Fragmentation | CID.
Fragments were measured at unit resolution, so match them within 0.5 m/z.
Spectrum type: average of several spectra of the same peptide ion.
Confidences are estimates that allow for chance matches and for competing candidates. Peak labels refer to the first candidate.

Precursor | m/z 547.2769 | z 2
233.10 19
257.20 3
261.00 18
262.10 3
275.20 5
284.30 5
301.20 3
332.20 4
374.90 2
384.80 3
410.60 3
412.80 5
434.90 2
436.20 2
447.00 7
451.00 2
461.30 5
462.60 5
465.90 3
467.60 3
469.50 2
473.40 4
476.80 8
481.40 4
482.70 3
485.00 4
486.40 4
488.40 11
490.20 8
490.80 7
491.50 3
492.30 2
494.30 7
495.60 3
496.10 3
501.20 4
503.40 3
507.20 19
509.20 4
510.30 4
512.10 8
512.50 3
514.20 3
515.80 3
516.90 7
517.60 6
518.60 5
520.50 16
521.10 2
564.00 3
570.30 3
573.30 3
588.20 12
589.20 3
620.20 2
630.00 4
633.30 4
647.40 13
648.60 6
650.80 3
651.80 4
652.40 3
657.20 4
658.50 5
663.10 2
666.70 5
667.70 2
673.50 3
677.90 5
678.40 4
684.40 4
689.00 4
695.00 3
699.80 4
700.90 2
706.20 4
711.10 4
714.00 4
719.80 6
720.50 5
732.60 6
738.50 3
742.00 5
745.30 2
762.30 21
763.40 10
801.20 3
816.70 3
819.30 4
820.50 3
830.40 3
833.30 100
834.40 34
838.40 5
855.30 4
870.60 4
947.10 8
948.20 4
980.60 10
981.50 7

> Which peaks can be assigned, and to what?
833.30 y6
834.40 y6 M+1
762.30 y5
233.10 a2
261.00 b2
647.40 y4
980.60 y7
763.40 y5 M+1
947.10 b7
981.50 y7 M+1
648.60 y4 M+1
461.30 y3
275.20 y2
633.30 b5
332.20 b3
819.30 b6
948.20 b7 M+1

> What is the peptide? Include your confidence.
IFADWWQK
Conf.: very high

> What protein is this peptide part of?
Sexual differentiation process protein isp4 (isp4, P40900), residues 710 to 717.

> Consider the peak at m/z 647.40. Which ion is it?
Assignment for m/z 647.40: y4, i.e. the last 4 residues (WWQK), charge 1+.

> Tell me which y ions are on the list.
y2, y3, y4, y5, y6 and y7.

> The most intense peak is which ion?
Peak at m/z 833.30, assigned y6: the last 6 residues (ADWWQK), charge 1+.